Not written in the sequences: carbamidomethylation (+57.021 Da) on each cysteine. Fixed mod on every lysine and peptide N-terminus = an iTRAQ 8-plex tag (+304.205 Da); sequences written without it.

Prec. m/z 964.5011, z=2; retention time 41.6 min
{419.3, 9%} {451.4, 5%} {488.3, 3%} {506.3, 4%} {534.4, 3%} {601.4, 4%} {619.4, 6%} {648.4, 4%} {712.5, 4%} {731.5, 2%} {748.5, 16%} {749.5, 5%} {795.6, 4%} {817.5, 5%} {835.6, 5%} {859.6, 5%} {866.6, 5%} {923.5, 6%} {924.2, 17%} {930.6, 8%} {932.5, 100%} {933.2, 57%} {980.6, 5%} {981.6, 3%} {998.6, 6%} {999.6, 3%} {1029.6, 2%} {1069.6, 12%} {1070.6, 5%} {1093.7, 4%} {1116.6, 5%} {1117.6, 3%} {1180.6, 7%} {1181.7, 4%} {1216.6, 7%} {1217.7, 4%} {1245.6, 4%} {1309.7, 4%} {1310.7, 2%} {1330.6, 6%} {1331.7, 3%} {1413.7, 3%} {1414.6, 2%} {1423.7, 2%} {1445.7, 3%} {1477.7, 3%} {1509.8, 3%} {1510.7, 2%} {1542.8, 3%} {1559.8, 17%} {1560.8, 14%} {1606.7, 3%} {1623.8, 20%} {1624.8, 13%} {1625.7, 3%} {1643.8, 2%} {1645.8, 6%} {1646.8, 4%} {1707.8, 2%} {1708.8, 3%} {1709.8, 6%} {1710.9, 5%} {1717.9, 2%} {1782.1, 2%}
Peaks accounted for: y1 451.4, y3 712.5, y4 859.6, y5 930.6, y6 1093.7, y7 1180.6, y8 1309.7, y10 1509.8, b1 419.3, b2 506.3, b3 619.4, b4 748.5, b5 835.6, b6 998.6, b7 1069.6, b8 1216.6, b9 1330.6, b10 1477.7, b2-H2O 488.3, b3-H2O 601.4, b4-NH3 731.5, b5-H2O 817.5, b6-H2O 980.6, b4 M+1 749.5, b6 M+1 999.6, b7 M+1 1070.6, y7 M+1 1181.7, b8 M+1 1217.7, y8 M+1 1310.7, b9 M+1 1331.7, y10 M+1 1510.7
Match: NSLESYAFNM(+15.99)K
Match probability: 0.99
PTMs: oxidation on M10
Molecular formula: C71[13C]14H134N20[15N]2O26S
Calculated mass: 1926.9971 Da
Backbone bonds with an ion: 10 of 10
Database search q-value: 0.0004
Neutral mass: 1926.988 Da
Order not shown by the fragments: none

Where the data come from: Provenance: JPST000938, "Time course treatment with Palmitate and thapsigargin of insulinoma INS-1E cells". Sample: Rattus rattus. The sample: material: INS-1E insulinoma cells; strain: INS-1E. Cleaved with trypsin. Precursors were fragmented using CID; instrument: LTQ Orbitrap Velos. Low-resolution MS/MS; allow 0.5 m/z on fragment masses.